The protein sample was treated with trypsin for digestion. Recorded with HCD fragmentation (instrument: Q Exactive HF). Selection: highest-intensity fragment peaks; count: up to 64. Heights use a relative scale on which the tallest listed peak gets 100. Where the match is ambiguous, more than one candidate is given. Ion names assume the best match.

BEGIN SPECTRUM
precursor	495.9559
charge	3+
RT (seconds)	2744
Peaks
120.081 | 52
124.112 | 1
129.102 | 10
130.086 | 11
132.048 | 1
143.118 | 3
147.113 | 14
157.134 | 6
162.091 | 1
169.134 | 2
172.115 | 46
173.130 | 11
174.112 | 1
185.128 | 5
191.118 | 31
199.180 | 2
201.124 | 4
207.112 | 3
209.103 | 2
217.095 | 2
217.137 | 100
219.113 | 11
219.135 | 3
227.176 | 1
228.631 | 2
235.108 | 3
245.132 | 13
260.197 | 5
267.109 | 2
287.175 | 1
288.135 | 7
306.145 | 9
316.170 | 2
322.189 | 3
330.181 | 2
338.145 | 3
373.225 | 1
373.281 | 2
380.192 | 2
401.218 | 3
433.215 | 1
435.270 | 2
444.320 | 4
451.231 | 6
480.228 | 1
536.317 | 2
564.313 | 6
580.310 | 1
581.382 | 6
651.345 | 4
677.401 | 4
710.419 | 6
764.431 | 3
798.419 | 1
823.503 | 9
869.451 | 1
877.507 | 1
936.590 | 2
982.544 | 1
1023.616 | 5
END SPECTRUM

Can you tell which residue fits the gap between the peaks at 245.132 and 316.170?
Measured gap 71.038 versus residue mass 71.037: a match to alanine (A).

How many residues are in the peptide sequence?
Length: 13 residues.

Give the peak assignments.
217.137  a2
120.081  imm F
191.118  internal AF-CO
147.113  y1
245.132  b2
173.130  internal SI-CO
219.113  internal AF
130.086  y1-NH3
129.102  y1-H2O
823.503  y7
306.145  internal AFS
288.135  internal AFS-H2O
710.419  y6
451.231  internal LEHA
581.382  y5
157.134  internal IA-CO
185.128  internal IA
1023.616  y9
260.197  y2
201.124  internal SI
444.320  y4
207.112  internal FS-CO
235.108  internal FS
338.145  internal EHA
322.189  internal HAL
209.103  internal HA
373.281  y3
936.590  y8
316.170  b3
267.109  internal EH
199.180  internal IL-CO
380.192  internal LEH
435.270  internal HALL
227.176  internal IL

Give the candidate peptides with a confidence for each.
MIAFSILEHALLK [secure]